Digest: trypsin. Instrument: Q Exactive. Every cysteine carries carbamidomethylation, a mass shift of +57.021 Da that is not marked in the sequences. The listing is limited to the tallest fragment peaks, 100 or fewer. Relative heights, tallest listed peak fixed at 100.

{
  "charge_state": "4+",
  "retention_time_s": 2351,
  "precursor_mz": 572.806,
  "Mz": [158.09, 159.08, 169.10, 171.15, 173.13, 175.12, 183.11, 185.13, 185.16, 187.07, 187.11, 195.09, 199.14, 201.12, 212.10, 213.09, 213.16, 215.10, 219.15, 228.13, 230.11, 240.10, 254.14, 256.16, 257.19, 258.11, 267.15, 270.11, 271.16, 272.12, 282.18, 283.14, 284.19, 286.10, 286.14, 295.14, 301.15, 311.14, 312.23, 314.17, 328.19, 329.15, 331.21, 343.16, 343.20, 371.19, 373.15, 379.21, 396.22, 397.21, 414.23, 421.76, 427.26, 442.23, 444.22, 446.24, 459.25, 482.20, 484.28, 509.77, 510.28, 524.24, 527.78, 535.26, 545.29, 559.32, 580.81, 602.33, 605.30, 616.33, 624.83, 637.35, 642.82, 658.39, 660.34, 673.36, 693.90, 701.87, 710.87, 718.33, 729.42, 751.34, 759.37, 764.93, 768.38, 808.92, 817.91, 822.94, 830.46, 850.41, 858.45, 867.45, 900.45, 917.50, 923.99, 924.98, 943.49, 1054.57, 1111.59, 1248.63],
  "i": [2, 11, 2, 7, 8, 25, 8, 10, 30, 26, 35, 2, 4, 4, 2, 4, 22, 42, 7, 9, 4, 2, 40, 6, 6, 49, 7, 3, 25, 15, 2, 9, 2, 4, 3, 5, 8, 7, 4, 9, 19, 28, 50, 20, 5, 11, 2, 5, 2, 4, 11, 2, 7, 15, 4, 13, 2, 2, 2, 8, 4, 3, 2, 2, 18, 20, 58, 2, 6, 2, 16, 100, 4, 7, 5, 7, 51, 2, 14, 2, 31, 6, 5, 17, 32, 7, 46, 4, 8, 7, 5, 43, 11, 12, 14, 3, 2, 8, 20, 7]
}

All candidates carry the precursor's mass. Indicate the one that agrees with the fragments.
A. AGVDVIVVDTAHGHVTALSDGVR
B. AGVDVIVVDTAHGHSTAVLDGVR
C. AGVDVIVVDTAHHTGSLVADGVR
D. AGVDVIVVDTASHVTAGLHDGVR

B, AGVDVIVVDTAHGHSTAVLDGVR.

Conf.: very strong
Peak labels: 175.12 y1 +R, 331.21 y3 +GV, 446.24 y4 +D, 559.32 y5 +L, 658.39 y6 +V, 729.42 y7 +A, 830.46 y8 +T, 917.50 y9 +S, 1054.57 y10 +H, 527.78 y10^2, 1111.59 y11 +G, 1248.63 y12 +H, 624.83 y12^2, 660.34 y13^2 +A, 710.87 y14^2 +T, 768.38 y15^2 +D, 817.91 y16^2 +V, 867.45 y17^2 +V, 923.99 y18^2 +I, 616.33 y18^3, 228.13 b3 +AGV, 343.16 b4 +D, 442.23 b5 +V, 158.09 y1-17, 701.87 y14-18^2, 759.37 y15-18^2, 808.92 y16-18^2, 858.45 y17-18^2, 414.23 a5, 272.12 internal-GVD, 286.14 internal-LDG, 312.23 internal-VIV, 314.17 internal-VDV, 328.19 internal-DVI, 371.19 internal-GVDV, 427.26 internal-VDVI